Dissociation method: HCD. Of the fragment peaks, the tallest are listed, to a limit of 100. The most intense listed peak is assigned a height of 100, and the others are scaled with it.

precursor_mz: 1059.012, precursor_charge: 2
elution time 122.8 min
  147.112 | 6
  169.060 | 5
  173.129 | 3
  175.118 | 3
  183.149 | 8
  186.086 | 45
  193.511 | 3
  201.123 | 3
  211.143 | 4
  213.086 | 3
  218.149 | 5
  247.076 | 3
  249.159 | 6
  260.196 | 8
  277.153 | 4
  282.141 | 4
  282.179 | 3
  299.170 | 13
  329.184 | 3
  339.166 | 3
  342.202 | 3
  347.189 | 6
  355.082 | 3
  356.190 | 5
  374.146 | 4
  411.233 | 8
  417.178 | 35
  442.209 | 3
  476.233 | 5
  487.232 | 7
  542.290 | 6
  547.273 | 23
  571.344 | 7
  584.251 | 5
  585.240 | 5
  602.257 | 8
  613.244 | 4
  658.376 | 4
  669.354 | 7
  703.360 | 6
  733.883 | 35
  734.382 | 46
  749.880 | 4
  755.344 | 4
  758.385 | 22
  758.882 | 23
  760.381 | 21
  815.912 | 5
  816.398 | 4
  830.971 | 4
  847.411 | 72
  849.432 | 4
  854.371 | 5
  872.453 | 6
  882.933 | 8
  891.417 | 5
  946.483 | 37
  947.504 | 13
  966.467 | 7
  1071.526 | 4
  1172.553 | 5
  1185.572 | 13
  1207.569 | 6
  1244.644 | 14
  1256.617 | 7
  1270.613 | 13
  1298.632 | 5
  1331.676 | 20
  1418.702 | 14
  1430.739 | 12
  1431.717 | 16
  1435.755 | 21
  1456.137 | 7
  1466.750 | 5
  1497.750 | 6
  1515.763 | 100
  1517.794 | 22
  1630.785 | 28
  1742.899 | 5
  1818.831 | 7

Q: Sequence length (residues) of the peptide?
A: Its length is 22 residues.

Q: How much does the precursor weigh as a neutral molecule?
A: 2116.009 Da, calculated as (m/z − 1.00728) × 2.

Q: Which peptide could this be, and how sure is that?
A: GQIGMDPSSGQLVSGGVAEEAK [0.99]

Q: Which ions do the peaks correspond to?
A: 147.112 -> y1; 169.060 -> b2-NH3; 186.086 -> b2; 201.123 -> y2-NH3; 213.086 -> int(DP); 218.149 -> y2; 282.141 -> b3-NH3; 299.170 -> b3; 329.184 -> y3-H2O; 339.166 -> b4-NH3; 347.189 -> y3; 356.190 -> b4; 417.178 -> int(IGMD); 476.233 -> y4; 487.232 -> b5; 547.273 -> y5; 584.251 -> b6-H2O; 602.257 -> b6; 703.360 -> y7; 758.385 -> y16++; 758.882 -> y16++ M+1; 760.381 -> y8; 847.411 -> y9; 946.483 -> y10; 966.467 -> y20++; 1244.644 -> y13; 1270.613 -> b13; 1331.676 -> y14; 1418.702 -> y15; 1497.750 -> y16-H2O; 1515.763 -> y16; 1630.785 -> y17; 1818.831 -> y19

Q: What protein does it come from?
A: 2-iminobutanoate/2-iminopropanoate deaminase (RIDA, P52758), residues 35 to 56.